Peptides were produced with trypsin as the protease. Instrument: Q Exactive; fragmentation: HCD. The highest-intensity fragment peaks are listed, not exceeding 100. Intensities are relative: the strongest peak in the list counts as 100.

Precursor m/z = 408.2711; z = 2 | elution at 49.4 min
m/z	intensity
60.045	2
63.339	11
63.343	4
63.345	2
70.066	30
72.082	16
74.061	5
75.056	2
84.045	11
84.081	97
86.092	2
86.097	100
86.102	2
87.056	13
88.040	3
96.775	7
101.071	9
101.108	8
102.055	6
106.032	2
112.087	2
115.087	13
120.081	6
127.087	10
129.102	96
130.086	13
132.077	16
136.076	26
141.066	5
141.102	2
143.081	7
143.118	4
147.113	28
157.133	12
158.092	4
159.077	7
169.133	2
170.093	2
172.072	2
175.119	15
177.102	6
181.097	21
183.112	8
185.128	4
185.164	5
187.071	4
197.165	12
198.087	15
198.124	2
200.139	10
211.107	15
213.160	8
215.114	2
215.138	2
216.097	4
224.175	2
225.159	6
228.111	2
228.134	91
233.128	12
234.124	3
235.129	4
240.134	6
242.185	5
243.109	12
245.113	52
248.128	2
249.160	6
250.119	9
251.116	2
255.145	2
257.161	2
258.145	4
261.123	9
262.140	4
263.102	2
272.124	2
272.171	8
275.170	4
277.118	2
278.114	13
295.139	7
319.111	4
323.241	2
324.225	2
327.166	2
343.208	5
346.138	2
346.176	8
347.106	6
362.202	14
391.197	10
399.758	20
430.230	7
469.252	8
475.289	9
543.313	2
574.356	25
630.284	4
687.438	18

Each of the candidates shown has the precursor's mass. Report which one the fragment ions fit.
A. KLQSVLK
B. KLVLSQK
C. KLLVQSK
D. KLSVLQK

KLVLSQK, labeled B.

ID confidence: 0.99
Assignments: 86.097 is L/I immonium, 84.081 is K-NH3 immonium, 129.102 is y1-H2O, 147.113 is y1, 574.356 is y5, 399.758 is precursor-NH3++, 687.438 is y6, 72.082 is V immonium, 362.202 is y3, 130.086 is y1-NH3, 84.045 is Q-NH3 immonium, 475.289 is y4, 101.071 is Q immonium, 101.108 is a1, 225.159 is b2-NH3, 242.185 is b2, 275.170 is y2, 258.145 is y2-NH3, 224.175 is b2-H2O, 257.161 is y2-H2O, 323.241 is b3-H2O, 60.045 is S immonium, 324.225 is b3-NH3